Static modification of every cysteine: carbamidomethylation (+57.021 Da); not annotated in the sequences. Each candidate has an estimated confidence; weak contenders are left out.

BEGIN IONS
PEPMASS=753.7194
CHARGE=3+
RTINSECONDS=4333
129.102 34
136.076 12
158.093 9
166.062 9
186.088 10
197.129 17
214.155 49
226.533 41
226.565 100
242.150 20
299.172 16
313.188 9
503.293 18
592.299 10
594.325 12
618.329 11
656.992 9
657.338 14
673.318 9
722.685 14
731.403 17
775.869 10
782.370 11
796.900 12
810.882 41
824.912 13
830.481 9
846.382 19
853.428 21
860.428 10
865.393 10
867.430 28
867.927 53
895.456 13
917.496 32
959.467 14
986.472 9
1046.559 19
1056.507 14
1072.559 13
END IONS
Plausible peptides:
1. QIALNAGYDGAIIIHNVM[+15.9949]SKD [0.90]
Mods: oxidation on M18 | Chemical formula: C98H159N27O32S | Explained intensity: 28% | Cleavages seen: 8 of 20 | Cleavage: one end was not made by the enzyme | Residues whose order the peaks leave open: Q1-I2, L4-N5, G7-D9, G10-I12, H15-D21
Marked peaks: 846.382 y7+; 959.467 y8+; 1072.559 y9+; 657.338 y12++; 824.912 y15++; 860.428 y16++; 242.150 b2+; 313.188 b3+; 594.325 b6-NH3+; 986.472 b10-NH3+; 1056.507 b11-H2O+; 214.155 a2+; 299.172 int. ALN; 136.076 Imm-Y

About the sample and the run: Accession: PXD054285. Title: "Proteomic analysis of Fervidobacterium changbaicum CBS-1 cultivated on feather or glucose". The analysed material came from Fervidobacterium changbaicum. Sample details: strain: CBS-1; genome: CP026721. Digestion of the proteins employed trypsin. The instrument was Orbitrap Exploris 480.